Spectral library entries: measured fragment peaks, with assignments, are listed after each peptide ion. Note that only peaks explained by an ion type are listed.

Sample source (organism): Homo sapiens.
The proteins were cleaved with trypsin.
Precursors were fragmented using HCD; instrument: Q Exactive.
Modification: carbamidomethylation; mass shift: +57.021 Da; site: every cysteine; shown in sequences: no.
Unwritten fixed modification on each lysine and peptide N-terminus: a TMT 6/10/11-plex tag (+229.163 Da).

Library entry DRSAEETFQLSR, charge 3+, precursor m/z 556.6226
120.081:999 (immonium F)
158.092:461 (y1-NH3)
175.119:978 (y1)
230.170:775 (intact tag)
245.125:255 (y2-NH3)
251.153:351 (b2(2+))
262.150:287 (y2)
276.134:240 (int(FQ))
294.668:152 (b3(2+))
345.197:346 (b1)
375.235:427 (y3)
394.709:468 (b5(2+))
459.231:552 (b6(2+))
484.272:181 (b2-NH3)
485.282:83 (y4-H2O)
486.267:179 (y4-NH3)
500.748:159 (b7-H2O(2+))
503.293:453 (y4)
509.753:828 (b7(2+))
550.620:196 (prec-H2O(3+))
571.303:402 (b3-NH3)
583.288:473 (b8(2+))
642.342:592 (b4-NH3)
647.317:691 (b9(2+))
650.362:674 (y5)
662.339:341 (y11(2+))
751.411:660 (y6)
771.383:515 (b5-NH3)
862.446:136 (y7-H2O)
880.451:352 (y7)
900.427:160 (b6-NH3)
1009.501:155 (y8)
1018.501:140 (b7)
1167.569:173 (y10)
Confidence: secure

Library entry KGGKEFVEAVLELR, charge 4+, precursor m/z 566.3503
120.081:93 (immonium F)
158.092:147 (y1-NH3)
175.119:523 (y1)
230.170:428 (intact tag)
243.134:101 (int(LE))
271.176:145 (y2-NH3)
288.203:999 (y2)
396.595:416 (b5(3+))
417.245:78 (y3)
445.618:311 (b6(3+))
478.642:222 (b7(3+))
512.323:175 (y4-H2O)
521.655:740 (b8(3+))
530.330:187 (y4)
545.335:737 (b9(3+))
578.357:286 (b10(3+))
629.400:115 (y5)
659.065:83 (b12(3+))
667.926:136 (b6(2+))
700.435:229 (y6)
717.458:120 (b7(2+))
781.980:350 (b8(2+))
817.498:370 (b9(2+))
829.478:280 (y7)
838.482:79 (y13(2+))
867.031:113 (b10(2+))
910.539:81 (y8-H2O)
928.547:109 (y8)
1075.616:106 (y9)
Confidence: secure

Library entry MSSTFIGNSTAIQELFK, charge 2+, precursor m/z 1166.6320
120.081:42 (immonium F)
230.170:999 (intact tag)
242.150:37 (int(IQ))
258.108:65 (int(QE))
333.216:215 (a1)
361.211:347 (b1)
371.193:63 (int(IQE))
376.276:561 (y1)
420.249:74 (a2)
448.242:238 (b2)
507.280:105 (a3)
517.265:42 (b3-H2O)
523.344:523 (y2)
535.275:269 (b3)
608.328:147 (a4)
618.312:168 (b4-H2O)
636.323:564 (b4)
636.428:373 (y3)
747.458:38 (y4-H2O)
755.396:292 (a5)
765.380:159 (b5-H2O)
765.470:233 (y4)
783.391:742 (b5)
868.481:116 (a6)
875.518:49 (y5-H2O)
876.503:80 (y5-NH3)
893.529:328 (y5)
896.476:438 (b6)
953.498:139 (b7)
1006.614:172 (y6)
1067.541:167 (b8)
1077.650:115 (y7)
1126.573:36 (a9)
1154.568:122 (b9)
1157.621:55 (prec-H2O(2+))
1158.124:110 (prec-NH3(2+))
1178.699:63 (y8)
1227.629:40 (a10)
1237.610:74 (b10-H2O)
1238.595:37 (b10-NH3)
1255.611:117 (b10)
1265.732:93 (y9)
1298.665:43 (a11)
1308.640:66 (b11-H2O)
1326.656:184 (b11)
1379.779:65 (y10)
1411.745:42 (a12)
1419.771:42 (y11-NH3)
1436.795:279 (y11)
1439.734:129 (b12)
1549.873:43 (y12)
1567.802:63 (b13)
1809.938:46 (b15)
Confidence: secure

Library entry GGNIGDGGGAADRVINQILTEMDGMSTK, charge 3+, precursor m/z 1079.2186
230.170:714 (intact tag)
287.192:94 (b1)
344.213:80 (b2)
376.276:368 (y1)
430.262:105 (a3)
458.257:368 (b3)
477.323:234 (y2)
543.346:259 (a4)
564.356:287 (y3)
571.341:196 (b4)
628.362:93 (b5)
664.331:140 (b13(2+))
695.395:64 (y4)
743.390:999 (b6)
752.418:946 (y5)
800.408:81 (b7)
827.428:85 (b16(2+))
867.445:194 (y6)
882.945:54 (b17-NH3(2+))
891.459:272 (b17(2+))
914.452:72 (b9)
948.002:161 (b18(2+))
985.490:87 (b10)
998.487:211 (y7)
1004.543:144 (b19(2+))
1024.546:49 (y16-NH3(2+))
1033.055:386 (y16(2+))
1055.064:73 (b20(2+))
1056.531:77 (b11)
1073.220:165 (prec-H2O(3+))
1119.588:172 (b21(2+))
1127.530:152 (y8)
1171.556:289 (b12)
1228.580:206 (y9)
1234.117:93 (b23-NH3(2+))
1238.634:59 (y22-NH3(2+))
1242.622:428 (b23(2+))
1247.138:412 (y22(2+))
1271.127:63 (b24(2+))
1310.636:89 (b13-NH3)
1333.157:95 (y24(2+))
1341.661:216 (y10)
1409.697:95 (b14-NH3)
1454.752:73 (y11)
1522.770:54 (b15-NH3)
Confidence: secure